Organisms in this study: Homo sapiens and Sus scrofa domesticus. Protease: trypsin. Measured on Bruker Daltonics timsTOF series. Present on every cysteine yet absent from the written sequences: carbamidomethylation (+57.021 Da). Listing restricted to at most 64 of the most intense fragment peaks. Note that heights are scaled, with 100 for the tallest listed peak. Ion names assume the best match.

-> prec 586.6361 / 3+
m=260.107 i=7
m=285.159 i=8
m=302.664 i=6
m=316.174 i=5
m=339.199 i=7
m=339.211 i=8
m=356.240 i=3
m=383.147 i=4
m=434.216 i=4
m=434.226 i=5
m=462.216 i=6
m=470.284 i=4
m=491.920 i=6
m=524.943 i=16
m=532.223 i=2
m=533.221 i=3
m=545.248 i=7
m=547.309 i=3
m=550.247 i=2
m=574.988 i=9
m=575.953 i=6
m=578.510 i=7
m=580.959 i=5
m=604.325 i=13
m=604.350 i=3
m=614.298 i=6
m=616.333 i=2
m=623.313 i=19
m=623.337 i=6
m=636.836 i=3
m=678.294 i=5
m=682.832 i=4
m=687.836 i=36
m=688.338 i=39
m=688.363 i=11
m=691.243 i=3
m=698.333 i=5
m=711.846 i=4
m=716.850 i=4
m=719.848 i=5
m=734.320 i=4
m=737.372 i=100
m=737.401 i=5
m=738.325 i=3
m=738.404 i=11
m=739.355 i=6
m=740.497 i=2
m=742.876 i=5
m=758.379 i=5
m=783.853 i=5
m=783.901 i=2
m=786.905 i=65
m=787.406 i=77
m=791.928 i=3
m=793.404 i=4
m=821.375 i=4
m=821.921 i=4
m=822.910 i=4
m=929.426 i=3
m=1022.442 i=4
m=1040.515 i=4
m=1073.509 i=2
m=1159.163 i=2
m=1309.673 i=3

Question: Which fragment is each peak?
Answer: y3 (434.216), y4 (547.309), y5 (604.325), y5^2+ (302.664), y10^2+ (623.313), y11^2+ (687.836), y12^2+ (737.372), y13^2+ (786.905), y13^3+ (524.943), b3 (285.159), p-NH3^3+ (580.959), int(VC) (260.107), int(VECR) (545.248), y11^2+ isotope (688.338), y13^2+ isotope (787.406)

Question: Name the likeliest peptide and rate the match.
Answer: {"GQVVECRPEVGLVCR": 0.99}